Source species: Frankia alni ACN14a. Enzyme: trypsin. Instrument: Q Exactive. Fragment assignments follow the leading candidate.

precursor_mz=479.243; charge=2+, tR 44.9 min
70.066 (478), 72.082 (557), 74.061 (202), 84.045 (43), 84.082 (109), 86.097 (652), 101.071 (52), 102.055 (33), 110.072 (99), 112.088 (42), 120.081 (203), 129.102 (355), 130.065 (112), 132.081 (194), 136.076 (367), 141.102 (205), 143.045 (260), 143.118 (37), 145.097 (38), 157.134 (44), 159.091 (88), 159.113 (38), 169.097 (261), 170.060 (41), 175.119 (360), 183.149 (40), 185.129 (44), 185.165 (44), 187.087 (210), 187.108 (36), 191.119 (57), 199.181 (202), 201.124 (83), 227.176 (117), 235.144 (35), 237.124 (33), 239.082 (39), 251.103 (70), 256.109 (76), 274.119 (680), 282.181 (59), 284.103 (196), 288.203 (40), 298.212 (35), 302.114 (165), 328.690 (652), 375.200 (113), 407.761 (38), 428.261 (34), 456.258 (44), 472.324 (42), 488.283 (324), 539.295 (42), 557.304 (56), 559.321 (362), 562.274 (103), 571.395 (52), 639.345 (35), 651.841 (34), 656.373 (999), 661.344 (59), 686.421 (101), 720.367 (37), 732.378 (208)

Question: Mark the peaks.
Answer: y1 +R = 175.12; y3 +AE = 375.20; y4 +L = 488.28; y5 +A = 559.32; y6 +P = 656.37; y6++ = 328.69; b2 +DW = 302.11; y6-NH3 = 639.35; b2-H2O = 284.10; a2 = 274.12; int. PA-CO = 141.10; int. AL-CO = 157.13; int. PA = 169.10; int. AL = 185.13; int. PAL = 282.18; imm. P = 70.07; imm. E-H2O = 84.05; imm. L/I = 86.10; imm. E = 102.06; imm. R-NH3 = 112.09; imm. W = 159.09

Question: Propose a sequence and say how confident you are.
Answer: DWPALAER - 0.99

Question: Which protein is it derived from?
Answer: Polysaccharide chain length determinant N-terminal domain-containing protein (FRAAL6249, Q0RCF3), residues 455 to 462.

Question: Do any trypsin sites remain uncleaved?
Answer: The peptide contains none.

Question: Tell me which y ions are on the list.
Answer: y1, y3, y4, y5 and y6.

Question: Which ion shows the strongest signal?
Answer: The ion observed at m/z 656.373 is y6. It represents the last 6 residues (PALAER), charge 1+.